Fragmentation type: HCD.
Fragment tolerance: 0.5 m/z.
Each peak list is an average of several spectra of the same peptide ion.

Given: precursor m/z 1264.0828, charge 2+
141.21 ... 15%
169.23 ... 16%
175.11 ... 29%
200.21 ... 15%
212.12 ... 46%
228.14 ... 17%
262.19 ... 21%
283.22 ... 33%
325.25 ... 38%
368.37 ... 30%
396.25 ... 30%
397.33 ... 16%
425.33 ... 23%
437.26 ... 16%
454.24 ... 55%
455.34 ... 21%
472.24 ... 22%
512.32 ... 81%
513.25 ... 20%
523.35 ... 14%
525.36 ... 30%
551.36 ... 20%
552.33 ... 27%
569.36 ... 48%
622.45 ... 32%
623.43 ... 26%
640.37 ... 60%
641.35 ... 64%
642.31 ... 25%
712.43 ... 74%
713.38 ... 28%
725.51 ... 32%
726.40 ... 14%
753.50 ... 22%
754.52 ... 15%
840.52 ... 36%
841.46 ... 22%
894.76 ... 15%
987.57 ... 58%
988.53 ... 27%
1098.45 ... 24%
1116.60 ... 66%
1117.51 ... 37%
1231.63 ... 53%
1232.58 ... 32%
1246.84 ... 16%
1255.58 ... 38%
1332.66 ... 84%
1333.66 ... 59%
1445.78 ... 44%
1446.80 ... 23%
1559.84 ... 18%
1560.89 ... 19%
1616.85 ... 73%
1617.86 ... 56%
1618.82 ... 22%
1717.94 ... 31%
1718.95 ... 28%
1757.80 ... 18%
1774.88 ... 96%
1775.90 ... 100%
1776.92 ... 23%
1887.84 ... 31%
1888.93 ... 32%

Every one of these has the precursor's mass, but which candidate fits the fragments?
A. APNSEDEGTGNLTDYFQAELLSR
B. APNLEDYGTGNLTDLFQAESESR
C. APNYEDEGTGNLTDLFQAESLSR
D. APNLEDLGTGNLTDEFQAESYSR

D (APNLEDLGTGNLTDEFQAESYSR). In terms of matched b and y ions, the counts are 4 for A, 9 for B, 4 for C and 23 for D.

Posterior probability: 0.99
Fragment annotation: 175.11 y1+, 262.19 y2+, 425.33 y3+, 512.32 y4+, 641.35 y5+, 712.43 y6+, 840.52 y7+, 987.57 y8+, 1116.60 y9+, 1231.63 y10+, 1332.66 y11+, 1445.78 y12+, 1559.84 y13+, 1616.85 y14+, 1717.94 y15+, 1774.88 y16+, 1887.84 y17+, 169.23 b2+, 283.22 b3+, 396.25 b4+, 525.36 b5+, 640.37 b6+, 753.50 b7+, 1757.80 y16-NH3+, 622.45 b6-H2O+, 141.21 a2+, 725.51 a7+, 513.25 y4+ 13C, 642.31 y5+ 13C, 713.38 y6+ 13C, 841.46 y7+ 13C, 988.53 y8+ 13C, 1117.51 y9+ 13C, 1232.58 y10+ 13C, 1333.66 y11+ 13C, 1446.80 y12+ 13C, 1560.89 y13+ 13C, 1617.86 y14+ 13C, 1718.95 y15+ 13C, 1775.90 y16+ 13C, 1888.93 y17+ 13C